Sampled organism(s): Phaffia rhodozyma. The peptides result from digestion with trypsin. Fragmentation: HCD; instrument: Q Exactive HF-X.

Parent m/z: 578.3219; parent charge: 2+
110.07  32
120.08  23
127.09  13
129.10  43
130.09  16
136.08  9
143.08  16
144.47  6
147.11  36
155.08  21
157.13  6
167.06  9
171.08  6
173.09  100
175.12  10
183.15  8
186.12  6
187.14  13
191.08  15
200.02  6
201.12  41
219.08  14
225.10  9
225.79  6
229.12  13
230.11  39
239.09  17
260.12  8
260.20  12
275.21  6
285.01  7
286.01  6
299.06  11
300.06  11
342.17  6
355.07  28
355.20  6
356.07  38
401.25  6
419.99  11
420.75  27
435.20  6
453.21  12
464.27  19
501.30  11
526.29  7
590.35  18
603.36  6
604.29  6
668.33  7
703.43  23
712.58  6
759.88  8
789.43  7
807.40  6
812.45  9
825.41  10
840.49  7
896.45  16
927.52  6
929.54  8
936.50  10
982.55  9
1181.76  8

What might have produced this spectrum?
DLSHLTSAAIK
Est. probability: 99%
Other possibilities: none close

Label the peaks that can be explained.
H immonium = 110.07 | y1-H2O = 129.10 | y1-NH3 = 130.09 | y1 = 147.11 | a2 = 201.12 | b2 = 229.12 | int. SAA = 230.11 | int. TSA = 260.12 | y2 = 260.20 | y8²⁺ = 420.75 | b4-H2O = 435.20 | b4 = 453.21 | y9²⁺ = 464.27 | y6 = 590.35 | y7 = 703.43 | b8-H2O = 807.40 | b8 = 825.41 | y8 = 840.49 | b9 = 896.45 | y9 = 927.52